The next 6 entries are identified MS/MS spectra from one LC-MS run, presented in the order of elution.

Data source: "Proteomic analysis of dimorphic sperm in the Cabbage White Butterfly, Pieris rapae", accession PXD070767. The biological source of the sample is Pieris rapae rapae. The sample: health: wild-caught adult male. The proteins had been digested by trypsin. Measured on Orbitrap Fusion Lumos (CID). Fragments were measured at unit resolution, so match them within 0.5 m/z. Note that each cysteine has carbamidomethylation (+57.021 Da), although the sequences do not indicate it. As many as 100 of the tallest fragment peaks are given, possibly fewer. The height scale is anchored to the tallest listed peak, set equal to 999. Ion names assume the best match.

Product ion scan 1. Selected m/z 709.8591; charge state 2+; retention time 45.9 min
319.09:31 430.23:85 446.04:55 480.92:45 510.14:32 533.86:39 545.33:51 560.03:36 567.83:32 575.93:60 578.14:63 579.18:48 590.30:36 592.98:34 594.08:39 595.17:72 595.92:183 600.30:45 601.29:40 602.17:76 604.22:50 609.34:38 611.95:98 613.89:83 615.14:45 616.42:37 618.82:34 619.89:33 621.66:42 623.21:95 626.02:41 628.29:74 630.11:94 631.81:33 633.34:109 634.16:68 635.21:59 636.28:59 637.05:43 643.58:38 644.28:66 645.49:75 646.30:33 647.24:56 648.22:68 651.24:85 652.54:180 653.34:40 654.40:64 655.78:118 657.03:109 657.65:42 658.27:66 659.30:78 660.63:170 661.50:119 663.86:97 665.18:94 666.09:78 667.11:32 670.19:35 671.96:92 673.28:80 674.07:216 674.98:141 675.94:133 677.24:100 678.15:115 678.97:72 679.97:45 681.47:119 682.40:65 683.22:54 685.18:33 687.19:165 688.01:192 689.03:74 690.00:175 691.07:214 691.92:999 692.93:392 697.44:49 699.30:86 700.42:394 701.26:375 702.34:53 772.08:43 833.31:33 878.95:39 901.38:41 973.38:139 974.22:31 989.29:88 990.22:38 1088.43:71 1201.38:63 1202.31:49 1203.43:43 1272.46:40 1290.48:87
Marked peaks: {"430.23": "y4", "545.33": "y5", "973.38": "y9", "1290.48": "y12", "647.24": "b6", "989.29": "b9", "630.11": "b6-NH3", "700.42": "precursor-H2O^2+", "974.22": "y9 isotope", "990.22": "b9 isotope"}
Putative peptide: KSDDNSNLDVLAK (confidence 0.90)
Chemical formula: C58H99N17O24

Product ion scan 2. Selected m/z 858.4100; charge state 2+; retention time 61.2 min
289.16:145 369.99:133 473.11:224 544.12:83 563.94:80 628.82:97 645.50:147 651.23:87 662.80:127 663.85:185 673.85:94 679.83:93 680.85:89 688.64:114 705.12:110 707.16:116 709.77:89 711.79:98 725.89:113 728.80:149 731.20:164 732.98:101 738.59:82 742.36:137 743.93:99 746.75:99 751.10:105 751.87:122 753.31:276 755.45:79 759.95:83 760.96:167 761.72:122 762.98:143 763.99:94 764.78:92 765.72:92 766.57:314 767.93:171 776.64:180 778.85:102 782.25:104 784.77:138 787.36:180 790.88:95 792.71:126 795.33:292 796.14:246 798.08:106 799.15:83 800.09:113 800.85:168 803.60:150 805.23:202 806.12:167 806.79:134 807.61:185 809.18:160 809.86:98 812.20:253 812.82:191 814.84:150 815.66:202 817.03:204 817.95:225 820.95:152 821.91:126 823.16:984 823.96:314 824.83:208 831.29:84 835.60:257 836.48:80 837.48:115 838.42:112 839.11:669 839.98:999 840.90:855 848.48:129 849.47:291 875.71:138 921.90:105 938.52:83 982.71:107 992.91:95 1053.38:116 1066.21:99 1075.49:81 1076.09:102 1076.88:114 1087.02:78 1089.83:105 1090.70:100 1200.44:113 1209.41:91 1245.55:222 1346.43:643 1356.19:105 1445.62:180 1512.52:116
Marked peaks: {"289.16": "y2", "473.11": "y4", "544.12": "y5", "1245.55": "y10", "1346.43": "y11", "673.85": "y11^2+", "369.99": "b4", "1053.38": "b9-H2O", "849.47": "precursor-H2O^2+"}
Putative peptide: NAAITNCYYTAAINR (confidence 0.90)
Chemical formula: C73H114N22O24S

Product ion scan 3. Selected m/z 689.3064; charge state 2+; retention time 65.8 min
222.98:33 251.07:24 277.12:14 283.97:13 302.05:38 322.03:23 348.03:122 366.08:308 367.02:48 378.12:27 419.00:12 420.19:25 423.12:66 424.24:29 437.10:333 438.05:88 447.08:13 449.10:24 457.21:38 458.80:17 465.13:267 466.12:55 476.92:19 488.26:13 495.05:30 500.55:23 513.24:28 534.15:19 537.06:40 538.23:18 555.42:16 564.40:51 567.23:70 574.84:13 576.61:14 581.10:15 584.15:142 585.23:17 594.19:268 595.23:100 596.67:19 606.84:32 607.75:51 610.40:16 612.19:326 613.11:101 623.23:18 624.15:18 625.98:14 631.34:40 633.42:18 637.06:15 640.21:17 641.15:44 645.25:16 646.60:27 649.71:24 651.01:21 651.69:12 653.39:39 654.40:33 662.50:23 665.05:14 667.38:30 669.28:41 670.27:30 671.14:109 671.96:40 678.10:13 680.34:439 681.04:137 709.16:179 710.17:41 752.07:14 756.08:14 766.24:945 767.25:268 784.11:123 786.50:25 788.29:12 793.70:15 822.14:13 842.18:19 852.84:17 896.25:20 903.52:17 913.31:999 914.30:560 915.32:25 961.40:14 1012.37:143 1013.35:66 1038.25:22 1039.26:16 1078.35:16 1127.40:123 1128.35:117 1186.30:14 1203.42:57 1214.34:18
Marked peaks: {"322.03": "y2", "423.12": "y3", "537.06": "y4", "709.16": "y6", "766.24": "y7", "913.31": "y8", "457.21": "y8^2+", "1012.37": "y9", "1127.40": "y10", "607.75": "y11^2+", "251.07": "b2", "366.08": "b3", "465.13": "b4", "612.19": "b5", "669.28": "b6", "784.11": "b7", "1203.42": "b11", "348.03": "b3-H2O", "1038.25": "b10-H2O", "222.98": "a2", "437.10": "a4", "584.15": "a5", "641.15": "a6", "594.19": "y5 or b5-H2O", "680.34": "precursor-H2O^2+", "681.04": "precursor-NH3^2+", "367.02": "b3 isotope", "466.12": "b4 isotope", "538.23": "y4 isotope", "613.11": "b5 isotope", "710.17": "y6 isotope", "767.25": "y7 isotope", "914.30": "y8 isotope", "1013.35": "y9 isotope"}
Putative peptide: YSDVFGDGNTFR (confidence 0.99)
Chemical formula: C61H84N16O21

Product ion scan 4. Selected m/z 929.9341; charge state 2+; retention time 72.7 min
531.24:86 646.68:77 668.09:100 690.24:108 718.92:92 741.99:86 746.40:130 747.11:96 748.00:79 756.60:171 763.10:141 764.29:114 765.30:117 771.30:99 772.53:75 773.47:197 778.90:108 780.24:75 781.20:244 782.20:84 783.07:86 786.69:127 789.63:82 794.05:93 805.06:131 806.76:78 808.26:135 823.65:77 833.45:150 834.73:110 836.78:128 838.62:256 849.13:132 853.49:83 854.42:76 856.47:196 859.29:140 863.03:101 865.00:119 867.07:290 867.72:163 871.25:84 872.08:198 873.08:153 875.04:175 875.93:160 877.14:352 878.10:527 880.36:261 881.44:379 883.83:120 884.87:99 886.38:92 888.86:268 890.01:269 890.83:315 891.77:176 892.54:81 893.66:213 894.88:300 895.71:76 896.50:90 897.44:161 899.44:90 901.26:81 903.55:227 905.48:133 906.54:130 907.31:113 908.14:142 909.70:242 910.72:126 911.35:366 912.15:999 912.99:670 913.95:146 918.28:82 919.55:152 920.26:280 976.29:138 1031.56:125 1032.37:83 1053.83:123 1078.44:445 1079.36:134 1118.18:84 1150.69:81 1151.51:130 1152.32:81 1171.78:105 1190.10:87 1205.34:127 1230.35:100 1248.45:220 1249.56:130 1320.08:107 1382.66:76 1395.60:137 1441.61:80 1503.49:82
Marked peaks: {"746.40": "y7", "1078.44": "y10", "1248.45": "y12", "1395.60": "y13", "668.09": "b6", "781.20": "b7", "1441.61": "b13", "782.20": "b7 isotope", "1079.36": "y10 isotope", "1249.56": "y12 isotope"}
Putative peptide: YSNVFGIGDCINTPSSK (confidence 0.90)
Chemical formula: C80H123N21O28S

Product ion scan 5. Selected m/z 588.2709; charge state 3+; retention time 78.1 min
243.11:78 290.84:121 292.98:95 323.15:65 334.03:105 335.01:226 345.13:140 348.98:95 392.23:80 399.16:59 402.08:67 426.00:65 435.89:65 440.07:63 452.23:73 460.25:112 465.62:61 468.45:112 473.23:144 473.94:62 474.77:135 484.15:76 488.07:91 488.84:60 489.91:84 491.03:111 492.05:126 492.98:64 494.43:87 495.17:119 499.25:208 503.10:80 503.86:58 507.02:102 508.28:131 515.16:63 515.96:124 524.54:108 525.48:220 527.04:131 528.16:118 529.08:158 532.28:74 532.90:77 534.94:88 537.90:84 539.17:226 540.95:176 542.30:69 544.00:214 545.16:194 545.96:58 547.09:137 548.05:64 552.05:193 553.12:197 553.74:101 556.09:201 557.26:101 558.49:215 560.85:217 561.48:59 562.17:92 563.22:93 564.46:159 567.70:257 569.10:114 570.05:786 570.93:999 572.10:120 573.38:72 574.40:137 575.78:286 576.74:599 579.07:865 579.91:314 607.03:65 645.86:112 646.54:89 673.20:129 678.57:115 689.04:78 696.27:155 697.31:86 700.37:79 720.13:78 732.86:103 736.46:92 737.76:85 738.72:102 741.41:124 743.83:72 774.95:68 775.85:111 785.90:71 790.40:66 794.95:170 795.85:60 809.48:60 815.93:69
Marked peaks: {"345.13": "y3", "473.23": "y4", "700.37": "y6", "673.20": "b5", "645.86": "b10^2+", "794.95": "b13^2+"}
Putative peptide: CVNWLDDCNLQGIR (confidence 0.90)
Chemical formula: C73H115N23O24S2

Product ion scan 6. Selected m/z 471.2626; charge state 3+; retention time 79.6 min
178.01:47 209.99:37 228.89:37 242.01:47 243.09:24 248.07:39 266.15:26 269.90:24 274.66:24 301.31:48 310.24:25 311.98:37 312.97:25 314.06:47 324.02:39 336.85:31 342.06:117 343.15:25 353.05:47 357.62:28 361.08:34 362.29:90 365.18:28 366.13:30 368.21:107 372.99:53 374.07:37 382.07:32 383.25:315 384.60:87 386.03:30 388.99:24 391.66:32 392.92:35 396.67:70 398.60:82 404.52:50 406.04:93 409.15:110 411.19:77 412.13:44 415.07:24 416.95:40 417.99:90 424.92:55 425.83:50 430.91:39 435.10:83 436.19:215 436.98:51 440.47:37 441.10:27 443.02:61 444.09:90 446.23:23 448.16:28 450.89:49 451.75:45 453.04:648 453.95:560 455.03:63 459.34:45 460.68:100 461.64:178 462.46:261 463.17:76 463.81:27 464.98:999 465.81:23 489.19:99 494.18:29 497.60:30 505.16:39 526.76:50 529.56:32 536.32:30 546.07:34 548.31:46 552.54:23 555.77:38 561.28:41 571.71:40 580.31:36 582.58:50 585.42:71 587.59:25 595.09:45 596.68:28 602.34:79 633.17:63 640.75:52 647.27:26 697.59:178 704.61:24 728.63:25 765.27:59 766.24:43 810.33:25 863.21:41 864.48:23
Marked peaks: {"248.07": "y2", "489.19": "y4", "602.34": "y5", "383.25": "y6^2+", "864.48": "y7", "548.31": "b4", "647.27": "b5", "810.33": "b6", "406.04": "b6^2+", "462.46": "b7^2+"}
Putative peptide: RPYMVYLQLTK (confidence 0.98)
Chemical formula: C66H106N16O16S